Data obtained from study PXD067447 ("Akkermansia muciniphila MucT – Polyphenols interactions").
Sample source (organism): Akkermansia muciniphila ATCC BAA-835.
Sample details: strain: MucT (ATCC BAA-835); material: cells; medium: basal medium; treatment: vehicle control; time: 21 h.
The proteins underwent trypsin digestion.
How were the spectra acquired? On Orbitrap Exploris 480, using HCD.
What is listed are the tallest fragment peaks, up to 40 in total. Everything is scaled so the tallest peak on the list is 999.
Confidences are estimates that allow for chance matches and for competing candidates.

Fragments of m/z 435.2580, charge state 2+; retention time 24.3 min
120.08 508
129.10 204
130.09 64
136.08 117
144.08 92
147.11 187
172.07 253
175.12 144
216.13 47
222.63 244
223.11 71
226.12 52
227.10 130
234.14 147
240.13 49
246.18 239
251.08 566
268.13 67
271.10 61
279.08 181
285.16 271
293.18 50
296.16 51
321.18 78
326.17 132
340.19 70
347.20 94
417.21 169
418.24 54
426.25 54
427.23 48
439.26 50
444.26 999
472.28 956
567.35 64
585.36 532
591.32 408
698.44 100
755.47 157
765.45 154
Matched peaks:
  147.11 y1
  246.18 y2
  472.28 y4
  585.36 y5
  293.18 y5++
  698.44 y6
  755.47 y7
  172.07 b2
  285.16 b3
  129.10 y1-H2O
  130.09 y1-NH3
  567.35 y5-H2O
  268.13 b3-NH3
  144.08 a2
  426.25 precursor-H2O++
  326.17 internal PEV
  340.19 internal LPE
  439.26 internal LPEV
Potential peptides:
  NGLLPEVK	99%
Modifications: none
Precursor mass error: -0.4 ppm
Bonds covered: 6 of 7
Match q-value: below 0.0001
Measured neutral mass: 868.501 Da
Order taken from the database: P5-E6